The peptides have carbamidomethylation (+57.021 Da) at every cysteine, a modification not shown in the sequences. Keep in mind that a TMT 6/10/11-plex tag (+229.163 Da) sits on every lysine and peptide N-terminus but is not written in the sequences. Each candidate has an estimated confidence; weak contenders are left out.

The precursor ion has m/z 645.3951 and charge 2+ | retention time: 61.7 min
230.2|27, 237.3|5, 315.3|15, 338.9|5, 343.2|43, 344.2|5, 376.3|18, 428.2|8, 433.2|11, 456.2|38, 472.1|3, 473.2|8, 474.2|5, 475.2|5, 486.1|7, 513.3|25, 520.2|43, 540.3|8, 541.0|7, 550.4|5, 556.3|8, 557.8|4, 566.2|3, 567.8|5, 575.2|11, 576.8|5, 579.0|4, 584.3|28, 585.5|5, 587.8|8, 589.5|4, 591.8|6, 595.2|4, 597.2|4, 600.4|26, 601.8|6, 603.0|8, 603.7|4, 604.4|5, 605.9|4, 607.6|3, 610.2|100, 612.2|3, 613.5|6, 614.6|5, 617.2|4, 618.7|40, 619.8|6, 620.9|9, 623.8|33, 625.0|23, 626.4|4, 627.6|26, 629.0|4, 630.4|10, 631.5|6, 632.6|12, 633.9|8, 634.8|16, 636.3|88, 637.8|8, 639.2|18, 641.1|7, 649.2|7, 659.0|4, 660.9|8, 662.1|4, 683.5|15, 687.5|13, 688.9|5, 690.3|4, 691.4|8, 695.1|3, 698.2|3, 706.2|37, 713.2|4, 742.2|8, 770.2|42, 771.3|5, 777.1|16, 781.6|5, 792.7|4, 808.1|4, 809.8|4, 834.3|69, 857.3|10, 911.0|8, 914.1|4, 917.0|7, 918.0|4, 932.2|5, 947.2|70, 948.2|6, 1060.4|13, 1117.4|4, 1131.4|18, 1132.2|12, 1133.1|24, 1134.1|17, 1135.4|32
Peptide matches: {"LLGAGESGK": 0.99}
Elemental formula: C51[13C]8H102N12[15N]2O17
Precursor mass error: +0.0 ppm
Cleavages seen: 8 of 8
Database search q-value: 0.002
Precursor neutral mass: 1288.776 Da
Termini: one end was not made by the enzyme
Order taken from the database: none
Matched peaks:
m/z 315.3: a1
m/z 343.2: b1
m/z 376.3: y1
m/z 428.2: a2
m/z 433.2: y2
m/z 456.2: b2
m/z 513.3: b3
m/z 520.2: y3
m/z 556.3: a4
m/z 566.2: b4-18
m/z 584.3: b4
m/z 585.5: b4 iso1
m/z 636.3: parent-18(2+)
m/z 649.2: y4
m/z 706.2: y5
m/z 770.2: b6
m/z 771.3: b6 iso1
m/z 834.3: y7
m/z 857.3: b7
m/z 947.2: y8
m/z 948.2: y8 iso1

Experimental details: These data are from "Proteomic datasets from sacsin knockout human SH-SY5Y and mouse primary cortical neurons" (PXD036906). The analysed material came from Mus musculus. Digestion protease: trypsin. Method used for fragmentation: CID. Fragments were measured at unit resolution, so match them within 0.5 m/z.